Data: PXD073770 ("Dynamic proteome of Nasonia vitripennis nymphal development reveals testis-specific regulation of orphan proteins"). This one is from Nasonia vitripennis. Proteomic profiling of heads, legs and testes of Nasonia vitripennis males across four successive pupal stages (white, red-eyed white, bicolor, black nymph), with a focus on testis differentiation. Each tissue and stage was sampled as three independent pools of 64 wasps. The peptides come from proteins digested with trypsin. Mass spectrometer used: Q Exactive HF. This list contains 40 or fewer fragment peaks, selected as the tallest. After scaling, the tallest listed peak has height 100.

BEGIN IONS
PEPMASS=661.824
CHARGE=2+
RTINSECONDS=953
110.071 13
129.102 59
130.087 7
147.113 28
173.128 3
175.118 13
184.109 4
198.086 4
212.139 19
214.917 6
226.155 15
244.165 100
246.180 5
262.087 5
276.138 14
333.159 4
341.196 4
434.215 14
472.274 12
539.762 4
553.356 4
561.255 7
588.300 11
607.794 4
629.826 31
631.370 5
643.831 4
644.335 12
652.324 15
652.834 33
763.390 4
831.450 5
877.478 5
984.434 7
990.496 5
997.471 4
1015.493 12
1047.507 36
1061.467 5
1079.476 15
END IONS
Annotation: 147.113 -> y1, 244.165 -> y2, 990.496 -> y9, 1047.507 -> y10, 588.300 -> y11 2+, 276.138 -> b2, 333.159 -> b3, 434.215 -> b4, 1079.476 -> b10, 129.102 -> y1-H2O, 130.087 -> y1-NH3, 226.155 -> y2-H2O, 212.139 -> b2-CH4SO, 1015.493 -> b10-CH4SO, 1061.467 -> b10-H2O, 629.826 -> parent-CH4SO 2+, 262.087 -> internal TC[Carbamidomethyl]
Best candidate: M[Oxidation]KGTC[Carbamidomethyl]VEGTVPK
Reliability: 99%
Modifications: oxidation on M1 and carbamidomethylation on C5
Molecular formula: C54H95N15O19S2
Bonds covered: 6 of 11
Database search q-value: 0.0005
Measured neutral mass: 1321.633 Da
Residues whose order the peaks leave open: C5-V10